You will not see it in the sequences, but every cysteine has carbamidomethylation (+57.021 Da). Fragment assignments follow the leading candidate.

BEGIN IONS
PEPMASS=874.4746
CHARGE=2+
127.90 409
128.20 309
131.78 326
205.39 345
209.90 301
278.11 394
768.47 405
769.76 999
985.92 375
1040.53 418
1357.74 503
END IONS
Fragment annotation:
768.47 → y7
1357.74 → y12
278.11 → b2 +YN
Best match: YNIM(ox)SEILGVQIPVR
Chance of being right: 0.60

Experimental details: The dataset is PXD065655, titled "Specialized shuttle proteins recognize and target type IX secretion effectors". Biological source: Flavobacterium johnsoniae. Sample details: strain: CJ1827 (streptomycin-resistant derivative of ATCC 17061); material: cell lysate; medium: Casitone Yeast Extract (CYE); extract: anti-GFP co-immunoprecipitation after DSSO cross-linking. Digestion: trypsin. Tandem mass spectra were obtained on Q Exactive Plus. Fragment peaks have been charge-reduced to 1+ wherever their charge could be determined.